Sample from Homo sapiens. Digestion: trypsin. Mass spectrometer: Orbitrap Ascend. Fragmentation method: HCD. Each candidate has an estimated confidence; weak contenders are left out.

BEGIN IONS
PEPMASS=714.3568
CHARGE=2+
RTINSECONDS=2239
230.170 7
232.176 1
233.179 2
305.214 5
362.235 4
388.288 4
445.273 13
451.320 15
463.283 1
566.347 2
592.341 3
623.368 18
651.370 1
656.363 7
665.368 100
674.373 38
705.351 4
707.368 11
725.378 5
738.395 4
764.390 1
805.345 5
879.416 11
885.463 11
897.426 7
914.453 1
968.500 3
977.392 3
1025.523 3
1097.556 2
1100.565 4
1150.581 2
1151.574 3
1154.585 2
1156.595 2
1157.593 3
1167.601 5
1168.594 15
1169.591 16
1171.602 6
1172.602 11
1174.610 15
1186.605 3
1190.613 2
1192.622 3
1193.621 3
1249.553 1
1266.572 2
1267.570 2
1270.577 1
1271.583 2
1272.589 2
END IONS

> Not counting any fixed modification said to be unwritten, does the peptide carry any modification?
Yes. Present: a TMTpro tag on the N-terminus, phosphorylation on T2 and a TMTpro tag on K7.

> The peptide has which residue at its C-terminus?
It is lysine (K).

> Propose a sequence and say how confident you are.
1. [+304.2071]-GT[+79.9663]FDGDK[+304.2071] | 0.99

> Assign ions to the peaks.
whole tag (305.214); b1 (362.235); b2-H3PO4 (445.273); y1 (451.320); y2 (566.347); b3-H3PO4 (592.341); y3 (623.368); prec-H3PO4 2+ (665.368); prec-H2O 2+ (705.351); b4-H3PO4 (707.368); y4 (738.395); b5-H3PO4 (764.390); b4 (805.345); b6-H3PO4 (879.416); y5 (885.463); y6-H3PO4 (968.500); b6 (977.392)